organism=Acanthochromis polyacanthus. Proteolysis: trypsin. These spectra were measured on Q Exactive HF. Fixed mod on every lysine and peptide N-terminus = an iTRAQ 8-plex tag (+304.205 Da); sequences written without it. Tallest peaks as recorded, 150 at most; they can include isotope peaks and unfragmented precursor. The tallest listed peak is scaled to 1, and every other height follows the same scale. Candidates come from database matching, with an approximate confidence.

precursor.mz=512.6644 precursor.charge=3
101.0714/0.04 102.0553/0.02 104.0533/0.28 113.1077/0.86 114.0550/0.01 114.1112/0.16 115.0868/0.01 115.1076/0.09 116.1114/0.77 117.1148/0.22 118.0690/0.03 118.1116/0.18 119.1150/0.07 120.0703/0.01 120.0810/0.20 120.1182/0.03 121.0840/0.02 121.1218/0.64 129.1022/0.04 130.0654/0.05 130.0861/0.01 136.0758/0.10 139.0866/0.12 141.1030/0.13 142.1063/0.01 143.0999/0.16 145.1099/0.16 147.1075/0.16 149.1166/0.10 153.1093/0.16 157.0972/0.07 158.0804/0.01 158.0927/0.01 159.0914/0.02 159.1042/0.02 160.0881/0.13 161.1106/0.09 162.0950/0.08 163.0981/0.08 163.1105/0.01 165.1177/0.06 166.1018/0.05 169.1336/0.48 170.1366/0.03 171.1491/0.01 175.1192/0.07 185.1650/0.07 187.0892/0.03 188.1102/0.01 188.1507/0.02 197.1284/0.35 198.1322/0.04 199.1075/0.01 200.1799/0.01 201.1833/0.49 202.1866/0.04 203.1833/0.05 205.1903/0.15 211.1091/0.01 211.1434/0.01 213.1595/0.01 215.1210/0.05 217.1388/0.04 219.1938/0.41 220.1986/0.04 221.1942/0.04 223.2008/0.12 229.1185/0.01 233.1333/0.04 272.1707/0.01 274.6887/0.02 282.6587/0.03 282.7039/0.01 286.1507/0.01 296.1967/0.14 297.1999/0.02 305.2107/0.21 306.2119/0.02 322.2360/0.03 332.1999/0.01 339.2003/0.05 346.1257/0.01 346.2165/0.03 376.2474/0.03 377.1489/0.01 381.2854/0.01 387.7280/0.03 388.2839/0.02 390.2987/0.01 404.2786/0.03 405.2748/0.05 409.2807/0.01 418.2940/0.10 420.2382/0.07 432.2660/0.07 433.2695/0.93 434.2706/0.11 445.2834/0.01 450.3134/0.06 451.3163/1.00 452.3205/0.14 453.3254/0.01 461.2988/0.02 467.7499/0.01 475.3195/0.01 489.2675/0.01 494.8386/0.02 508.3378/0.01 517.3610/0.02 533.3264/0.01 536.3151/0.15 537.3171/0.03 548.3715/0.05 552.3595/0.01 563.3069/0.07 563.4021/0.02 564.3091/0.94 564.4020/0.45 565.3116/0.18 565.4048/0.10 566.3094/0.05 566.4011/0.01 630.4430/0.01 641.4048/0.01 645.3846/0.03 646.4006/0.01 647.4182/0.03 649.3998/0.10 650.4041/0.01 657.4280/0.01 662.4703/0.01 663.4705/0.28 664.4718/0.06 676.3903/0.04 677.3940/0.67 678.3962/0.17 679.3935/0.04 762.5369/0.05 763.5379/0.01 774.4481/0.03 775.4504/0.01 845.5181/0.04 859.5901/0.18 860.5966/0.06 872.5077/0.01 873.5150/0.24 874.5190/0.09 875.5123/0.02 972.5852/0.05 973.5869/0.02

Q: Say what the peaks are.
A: y1 +K (451.3163), y2 +L (564.4020), y2^2 (282.7039), y3 +V (663.4705), y4 +V (762.5369), y5 +P (859.5901), y7^2 +ML (552.3595), b1 +Q (433.2695), b2 +M (564.3091), b3 +L (677.3940), b4 +P (774.4481), b5 +V (873.5150), b6 +V (972.5852), a1 (405.2748), a2 (536.3151), a3 (649.3998), a5 (845.5181), int. PV-CO (169.1336), int. VL-CO (185.1650), int. PV (197.1284), int. LP (211.1434), int. VL (213.1595), int. PVV (296.1967), int. LPVV (409.2807), Imm-Q (101.0714), Imm-M (104.0533), cleaved tag (305.2107), reporter ion (113.1077), reporter ion (114.1112), reporter ion (115.1076), reporter ion (116.1114), reporter ion (117.1148), reporter ion (118.1116), reporter ion (119.1150), reporter ion (120.1182), reporter ion (121.1218), int. PV-CO iso1 (170.1366), int. PV iso1 (198.1322), int. PVV iso1 (297.1999), cleaved tag iso1 (306.2119), b1 iso1 (434.2706), y1 iso1 (452.3205), y1 iso2 (453.3254), a2 iso1 (537.3171), b2 iso1 (565.3116), y2 iso1 (565.4048), a3 iso1 (650.4041), y3 iso1 (664.4718), b3 iso1 (678.3962), b3 iso2 (679.3935), y4 iso1 (763.5379), b4 iso1 (775.4504), y5 iso1 (860.5966), b5 iso1 (874.5190), b6 iso1 (973.5869)

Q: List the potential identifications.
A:
1. QMLPVVLK (confident)